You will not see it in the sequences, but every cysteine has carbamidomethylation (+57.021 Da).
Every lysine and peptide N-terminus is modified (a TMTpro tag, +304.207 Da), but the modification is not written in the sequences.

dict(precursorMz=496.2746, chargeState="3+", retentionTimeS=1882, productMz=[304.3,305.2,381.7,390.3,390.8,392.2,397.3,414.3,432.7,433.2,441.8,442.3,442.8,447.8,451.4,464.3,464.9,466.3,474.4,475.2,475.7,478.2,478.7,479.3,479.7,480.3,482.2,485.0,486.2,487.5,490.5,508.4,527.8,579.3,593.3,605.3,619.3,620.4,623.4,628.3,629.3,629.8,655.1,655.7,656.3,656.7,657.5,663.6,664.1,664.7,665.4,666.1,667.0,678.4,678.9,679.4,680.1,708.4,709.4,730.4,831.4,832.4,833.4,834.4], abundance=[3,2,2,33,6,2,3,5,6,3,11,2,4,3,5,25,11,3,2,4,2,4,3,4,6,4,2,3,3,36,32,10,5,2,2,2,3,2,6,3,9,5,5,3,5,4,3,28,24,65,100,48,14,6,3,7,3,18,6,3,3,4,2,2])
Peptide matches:
1. SSNDRDGK - 90%
PTMs: only the fixed ones | Calculated mass: 1485.8033 Da | Backbone bonds with an ion: 5 of 7 | Protein's organism: Homo sapiens | Measured neutral mass: 1485.802 Da | Order taken from the database: S2-N3, G7-K8
Peak assignments: y2 508.4, y3 623.4, y4^2+ 390.3, b1 392.2, b3 593.3, b4 708.4, b4 isotope 709.4

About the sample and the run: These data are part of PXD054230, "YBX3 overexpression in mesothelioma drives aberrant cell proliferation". The material is from Homo sapiens. Conditions of this sample: material: cultured cells; extract: OOPS interface (RNA-bound proteins); mixed conditions: mesothelioma patient-derived cell lines 7T, 8T, 13T and healthy primary control cells. The proteins underwent trypsin digestion. These are CID spectra acquired on Orbitrap Fusion Lumos. Fragment tolerance: 0.5 m/z.